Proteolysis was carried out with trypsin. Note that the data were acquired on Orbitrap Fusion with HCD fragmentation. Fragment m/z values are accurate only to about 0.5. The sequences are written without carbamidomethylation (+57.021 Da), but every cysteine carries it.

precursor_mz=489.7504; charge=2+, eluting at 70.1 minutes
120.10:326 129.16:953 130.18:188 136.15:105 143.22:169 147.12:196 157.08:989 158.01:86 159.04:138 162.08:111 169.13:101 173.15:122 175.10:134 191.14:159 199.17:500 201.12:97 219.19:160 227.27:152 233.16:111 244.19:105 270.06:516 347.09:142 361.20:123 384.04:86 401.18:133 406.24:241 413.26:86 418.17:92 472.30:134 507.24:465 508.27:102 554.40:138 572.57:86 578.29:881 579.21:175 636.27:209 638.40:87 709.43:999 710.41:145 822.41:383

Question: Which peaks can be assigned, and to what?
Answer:
129.16 a(1)
147.12 y(1)
157.08 b(1)
270.06 b(2)
401.18 b(3)
406.24 y(4)
472.30 b(4)
507.24 y(5)
508.27 y(5) 13C
578.29 y(6)
579.21 y(6) 13C
709.43 y(7)
710.41 y(7) 13C
822.41 y(8)

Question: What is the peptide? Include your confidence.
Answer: (carb)-LLMATGSDK
Match confidence: 0.90

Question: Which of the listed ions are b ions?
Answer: b1, b2, b3 and b4.

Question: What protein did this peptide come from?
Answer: Uncharacterized protein (BK022_04110, A0A1S1P3X3), residues 51 to 59; the same sequence is also encoded elsewhere (other genes: 1).

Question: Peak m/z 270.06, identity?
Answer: The ion b(2) accounts for m/z 270.06: the first 2 residues (LL), charge 1+.

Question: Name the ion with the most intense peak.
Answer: Peak at m/z 709.43, assigned y(7): the last 7 residues (MATGSDK), charge 1+.